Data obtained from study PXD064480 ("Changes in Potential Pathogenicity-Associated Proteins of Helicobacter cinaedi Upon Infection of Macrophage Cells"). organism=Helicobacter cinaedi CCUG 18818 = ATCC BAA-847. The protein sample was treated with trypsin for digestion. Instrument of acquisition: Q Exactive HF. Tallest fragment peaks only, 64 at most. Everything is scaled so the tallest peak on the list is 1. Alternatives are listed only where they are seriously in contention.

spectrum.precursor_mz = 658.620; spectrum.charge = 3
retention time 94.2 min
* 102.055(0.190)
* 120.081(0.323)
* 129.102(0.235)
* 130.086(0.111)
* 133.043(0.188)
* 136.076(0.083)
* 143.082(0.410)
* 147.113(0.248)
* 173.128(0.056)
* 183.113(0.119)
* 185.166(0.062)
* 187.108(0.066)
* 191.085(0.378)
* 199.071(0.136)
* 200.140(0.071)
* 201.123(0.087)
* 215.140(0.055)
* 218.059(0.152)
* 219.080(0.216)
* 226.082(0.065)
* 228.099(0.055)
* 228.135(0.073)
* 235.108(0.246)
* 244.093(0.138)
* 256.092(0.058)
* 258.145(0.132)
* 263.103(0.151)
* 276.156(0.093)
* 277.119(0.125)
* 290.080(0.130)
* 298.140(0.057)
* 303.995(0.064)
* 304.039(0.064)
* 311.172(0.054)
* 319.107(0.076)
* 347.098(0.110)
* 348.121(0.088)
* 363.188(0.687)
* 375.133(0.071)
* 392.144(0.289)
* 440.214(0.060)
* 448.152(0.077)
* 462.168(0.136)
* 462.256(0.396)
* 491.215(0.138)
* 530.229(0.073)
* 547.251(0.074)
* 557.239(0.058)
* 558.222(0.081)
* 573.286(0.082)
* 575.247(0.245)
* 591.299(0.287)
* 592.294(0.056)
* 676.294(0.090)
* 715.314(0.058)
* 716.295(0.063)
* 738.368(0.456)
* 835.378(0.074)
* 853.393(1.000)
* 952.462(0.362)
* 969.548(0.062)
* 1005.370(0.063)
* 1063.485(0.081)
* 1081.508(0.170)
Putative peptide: SMENLTGC(+57.02)EVDFEVSEK (99%)
Modified residues: carbamidomethylation on C8
Calculated monoisotopic mass: 1972.8394 Da
Matched intensity: 84%
Residues whose order the peaks leave open: S1-M2, G7-C8
Fragment matches:
| m/z | ion |
|---|---|
| 102.055 | imm. E |
| 120.081 | imm. F |
| 129.102 | y_1-H2O |
| 130.086 | y_1-NH3 |
| 133.043 | imm. C(cam) |
| 147.113 | y_1 |
| 187.108 | int VS |
| 191.085 | a_2 |
| 200.140 | int NL-CO |
| 215.140 | int LT |
| 218.059 | int GC(+57.02) |
| 219.080 | b_2 |
| 226.082 | int EN-H2O |
| 228.135 | int NL |
| 235.108 | int DF-CO |
| 244.093 | int EN |
| 258.145 | y_2-H2O |
| 263.103 | int DF |
| 276.156 | y_2 |
| 277.119 | int FE |
| 290.080 | int C(+57.02)E |
| 319.107 | int TGC(+57.02) |
| 348.121 | b_3 |
| 363.188 | y_3 |
| 375.133 | int MEN |
| 392.144 | int DFE |
| 448.152 | int TGC(+57.02)E |
| 462.168 | b_4 |
| 462.256 | y_4 |
| 491.215 | int EVDF |
| 547.251 | a_5 |
| 557.239 | b_5-H2O |
| 558.222 | b_5-NH3 |
| 573.286 | y_5-H2O |
| 575.247 | b_5 |
| 591.299 | y_5 |
| 676.294 | b_6 |
| 715.314 | b_7-H2O |
| 716.295 | b_7-NH3 |
| 738.368 | y_6 |
| 835.378 | y_7-H2O |
| 853.393 | y_7 |
| 952.462 | y_8 |
| 1005.370 | b_9-NH3 |
| 1063.485 | y_9-H2O |
| 1081.508 | y_9 |